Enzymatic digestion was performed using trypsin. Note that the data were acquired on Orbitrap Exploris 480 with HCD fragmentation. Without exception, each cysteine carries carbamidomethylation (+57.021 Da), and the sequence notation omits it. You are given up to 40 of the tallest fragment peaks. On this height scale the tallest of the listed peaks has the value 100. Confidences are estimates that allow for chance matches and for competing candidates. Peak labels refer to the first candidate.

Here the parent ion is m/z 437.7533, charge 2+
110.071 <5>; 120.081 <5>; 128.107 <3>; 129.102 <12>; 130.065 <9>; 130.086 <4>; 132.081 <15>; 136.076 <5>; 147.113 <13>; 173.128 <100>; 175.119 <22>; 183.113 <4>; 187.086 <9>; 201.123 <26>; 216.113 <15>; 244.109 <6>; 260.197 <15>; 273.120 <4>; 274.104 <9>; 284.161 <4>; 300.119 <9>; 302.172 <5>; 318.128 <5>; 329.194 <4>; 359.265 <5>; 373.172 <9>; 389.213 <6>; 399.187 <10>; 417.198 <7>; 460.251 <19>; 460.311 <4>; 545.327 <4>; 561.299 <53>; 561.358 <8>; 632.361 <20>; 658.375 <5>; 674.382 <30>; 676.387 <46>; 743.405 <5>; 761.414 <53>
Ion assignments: 175.119 -> y1 +R, 389.213 -> y3 +VD, 460.251 -> y4 +A, 561.299 -> y5 +T, 674.382 -> y6 +I, 761.414 -> y7 +S, 201.123 -> b2 +IS, 273.120 -> y2-NH3, 743.405 -> y7-H2O, 183.113 -> b2-H2O, 173.128 -> a2, 284.161 -> internal SIT-H2O, 302.172 -> internal SIT
Putative peptide: ISITAVDR - 0.99
Calculated mass: 873.4920 Da
Explained intensity: 56%
Cleavages seen: 6 of 7
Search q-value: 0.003
Neutral mass: 873.492 Da